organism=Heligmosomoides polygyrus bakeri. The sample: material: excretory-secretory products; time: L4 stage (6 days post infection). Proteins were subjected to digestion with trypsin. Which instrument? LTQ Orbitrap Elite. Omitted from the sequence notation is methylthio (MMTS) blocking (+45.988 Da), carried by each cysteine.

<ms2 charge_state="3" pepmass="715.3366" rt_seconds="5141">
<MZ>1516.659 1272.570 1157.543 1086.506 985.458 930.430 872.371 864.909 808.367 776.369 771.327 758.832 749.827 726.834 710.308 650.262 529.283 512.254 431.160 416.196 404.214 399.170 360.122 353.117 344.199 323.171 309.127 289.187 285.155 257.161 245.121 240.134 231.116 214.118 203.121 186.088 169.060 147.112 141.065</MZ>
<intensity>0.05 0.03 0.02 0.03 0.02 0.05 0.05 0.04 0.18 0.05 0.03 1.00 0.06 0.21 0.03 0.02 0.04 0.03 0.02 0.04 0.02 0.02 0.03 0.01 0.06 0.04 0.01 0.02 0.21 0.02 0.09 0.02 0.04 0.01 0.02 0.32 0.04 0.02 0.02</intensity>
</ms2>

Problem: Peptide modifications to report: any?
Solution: Yes, modified as follows: oxidation on M8.

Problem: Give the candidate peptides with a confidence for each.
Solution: {"ANVMLVPM(+15.99)DATITHDDDAAK": 0.99}

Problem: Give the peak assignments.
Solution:
y1	147.112
b2-NH3	169.060
b2	186.088
internal-VM-CO	203.121
internal-NV	214.118
internal-VM	231.116
a3	257.161
b3	285.155
y3	289.187
y6-NH3++	309.127
internal-VML	344.199
internal-PM(+15.99)D	360.122
b4-NH3	399.170
y4	404.214
b4	416.196
internal-PM(+15.99)DA	431.160
b5-NH3	512.254
b5	529.283
y13++	710.308
y14-CH4SO++	726.834
y14-H2O++	749.827
y14++	758.832
y7	771.327
y15-CH4SO++	776.369
y15++	808.367
y16++	864.909
y8	872.371
y17++	930.430
y9	985.458
y10	1086.506
y11	1157.543
y12	1272.570
y14	1516.659

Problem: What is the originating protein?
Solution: SCP domain-containing protein (HPBE_LOCUS2941, A0A183F9U8), residues 107 to 126.

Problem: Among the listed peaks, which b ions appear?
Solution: b2, b3, b4 and b5.